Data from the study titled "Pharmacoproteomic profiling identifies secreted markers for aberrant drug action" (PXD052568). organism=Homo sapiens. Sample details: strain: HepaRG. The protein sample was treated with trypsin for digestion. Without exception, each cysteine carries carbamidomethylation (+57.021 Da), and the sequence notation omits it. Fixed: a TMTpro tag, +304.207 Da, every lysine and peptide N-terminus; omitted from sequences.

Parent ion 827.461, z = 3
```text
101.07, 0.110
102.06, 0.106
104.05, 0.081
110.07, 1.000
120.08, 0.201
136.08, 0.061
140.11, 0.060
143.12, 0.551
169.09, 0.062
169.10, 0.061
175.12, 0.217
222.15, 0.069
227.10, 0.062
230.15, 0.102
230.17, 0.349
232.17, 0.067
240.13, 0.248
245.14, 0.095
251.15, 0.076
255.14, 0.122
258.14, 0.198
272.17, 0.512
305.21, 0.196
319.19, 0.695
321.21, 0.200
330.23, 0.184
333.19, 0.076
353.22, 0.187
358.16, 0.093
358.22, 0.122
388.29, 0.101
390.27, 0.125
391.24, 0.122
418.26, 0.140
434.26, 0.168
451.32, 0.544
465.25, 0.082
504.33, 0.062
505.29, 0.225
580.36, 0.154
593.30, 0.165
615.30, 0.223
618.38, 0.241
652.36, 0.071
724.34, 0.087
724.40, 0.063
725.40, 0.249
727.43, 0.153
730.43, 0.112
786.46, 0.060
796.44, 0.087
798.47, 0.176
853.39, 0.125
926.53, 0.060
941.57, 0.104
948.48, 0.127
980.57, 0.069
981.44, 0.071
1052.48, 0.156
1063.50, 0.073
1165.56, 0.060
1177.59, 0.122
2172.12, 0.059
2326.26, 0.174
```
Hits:
- EALPAFRPEANPLTW[Dioxidation]K (40%)
Annotation: 102.06: Imm-E, 120.08: Imm-F, 305.21: intact tag, 434.26: b1, 451.32: y1, 505.29: b2, 618.38: b3, 652.36: y2-NH3, 786.46: b5, 980.57: y5